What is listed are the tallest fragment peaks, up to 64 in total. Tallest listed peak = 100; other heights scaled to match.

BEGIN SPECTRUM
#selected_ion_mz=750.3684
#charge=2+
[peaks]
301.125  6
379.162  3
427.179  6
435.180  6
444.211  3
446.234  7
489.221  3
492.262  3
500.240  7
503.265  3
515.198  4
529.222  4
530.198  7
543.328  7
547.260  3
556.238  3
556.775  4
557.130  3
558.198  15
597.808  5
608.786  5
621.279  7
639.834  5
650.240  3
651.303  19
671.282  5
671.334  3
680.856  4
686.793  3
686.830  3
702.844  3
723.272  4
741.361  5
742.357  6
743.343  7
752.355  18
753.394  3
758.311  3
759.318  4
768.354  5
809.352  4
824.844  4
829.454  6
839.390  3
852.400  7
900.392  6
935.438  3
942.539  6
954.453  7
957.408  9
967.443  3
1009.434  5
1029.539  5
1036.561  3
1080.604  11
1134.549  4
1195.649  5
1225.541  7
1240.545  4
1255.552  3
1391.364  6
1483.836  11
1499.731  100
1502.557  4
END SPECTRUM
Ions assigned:
  543.328 y_4
  829.454 y_8
  942.539 y_9 +I
  558.198 b_5
  671.282 b_6 +I
  758.311 b_7 +S
  900.392 b_9 +AA
  957.408 b_10 +G
  1240.545 b_12 +PW
  639.834 y_12-NH3^2
  530.198 a_5
  741.361 parent-H2O^2
  1499.731 parent
Proposed sequence: CTTDHISAAGPWLK
Probability: 0.99
Modifications: none; Calculated monoisotopic mass: 1498.7238 Da; Intensity explained: 40%; Bonds covered: 6 of 13; Source protein: Aconitate hydratase, mitochondrial (ACO2, Q99798); Location: 592-605; Measured neutral mass: 1498.722 Da; Order taken from the database: C1-H5, P11-W12, L13-K14

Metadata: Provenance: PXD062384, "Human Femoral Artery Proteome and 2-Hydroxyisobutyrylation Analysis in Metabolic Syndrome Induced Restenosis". Species sampled: Homo sapiens. Digestion was done with trypsin. MS instrument: timsTOF Pro. The software merged each recognised isotope cluster into one peak at charge 1.